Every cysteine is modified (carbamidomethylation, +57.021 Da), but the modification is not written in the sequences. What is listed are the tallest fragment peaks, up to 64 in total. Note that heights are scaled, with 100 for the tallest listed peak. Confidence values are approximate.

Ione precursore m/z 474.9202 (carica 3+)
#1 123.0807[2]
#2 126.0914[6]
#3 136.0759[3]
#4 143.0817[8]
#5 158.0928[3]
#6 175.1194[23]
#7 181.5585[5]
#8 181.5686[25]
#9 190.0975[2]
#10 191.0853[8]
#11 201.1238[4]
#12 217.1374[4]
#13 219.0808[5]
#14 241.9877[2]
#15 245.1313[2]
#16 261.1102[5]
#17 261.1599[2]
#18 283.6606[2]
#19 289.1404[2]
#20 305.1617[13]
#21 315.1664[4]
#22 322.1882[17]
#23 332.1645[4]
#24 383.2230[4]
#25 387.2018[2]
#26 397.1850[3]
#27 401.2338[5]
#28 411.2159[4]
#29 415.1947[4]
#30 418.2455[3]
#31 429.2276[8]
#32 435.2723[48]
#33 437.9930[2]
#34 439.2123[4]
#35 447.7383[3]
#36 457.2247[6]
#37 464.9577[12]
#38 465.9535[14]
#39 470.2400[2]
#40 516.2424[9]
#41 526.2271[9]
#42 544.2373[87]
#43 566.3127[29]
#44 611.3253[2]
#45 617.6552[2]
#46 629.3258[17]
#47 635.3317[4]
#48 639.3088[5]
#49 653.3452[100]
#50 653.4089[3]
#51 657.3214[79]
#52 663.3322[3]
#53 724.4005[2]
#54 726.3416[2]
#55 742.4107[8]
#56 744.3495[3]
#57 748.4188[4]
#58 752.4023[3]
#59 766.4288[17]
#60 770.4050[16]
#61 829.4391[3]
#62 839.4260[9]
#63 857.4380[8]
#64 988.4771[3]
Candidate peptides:
1. EREEILSMIFR	99%
PTMs: none; Chemical formula: C62H103N17O19S; Error: +3.6 ppm; Protein: Epsin-3 (ENT3, P47160); Taxon: Saccharomyces cerevisiae; Neutral mass: 1421.739 Da
Fragment assignments: 175.1194 -> y1+, 322.1882 -> y2+, 435.2723 -> y3+, 566.3127 -> y4+, 283.6606 -> y4++, 653.3452 -> y5+, 766.4288 -> y6+, 415.1947 -> b3+, 544.2373 -> b4+, 657.3214 -> b5+, 770.4050 -> b6+, 857.4380 -> b7+, 988.4771 -> b8+, 158.0928 -> y1-NH3+, 305.1617 -> y2-NH3+, 418.2455 -> y3-NH3+, 635.3317 -> y5-H2O+, 748.4188 -> y6-H2O+, 397.1850 -> b3-H2O+, 526.2271 -> b4-H2O+, 639.3088 -> b5-H2O+, 752.4023 -> b6-H2O+, 839.4260 -> b7-H2O+, 387.2018 -> a3+, 516.2424 -> a4+, 629.3258 -> a5+, 742.4107 -> a6+, 829.4391 -> a7+, 191.0853 -> int(SM-CO), 201.1238 -> int(LS), 217.1374 -> int(MI-CO), 219.0808 -> int(SM), 245.1313 -> int(MI), 261.1599 -> int(IF), 332.1645 -> int(LSM)

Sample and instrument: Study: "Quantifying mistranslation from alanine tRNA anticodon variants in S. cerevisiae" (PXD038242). The biological material was derived from Saccharomyces cerevisiae. Conditions of this sample: material: cells; medium: medium lacking leucine and uracil. Proteins were proteolysed with trypsin. Setup: Orbitrap Eclipse, HCD.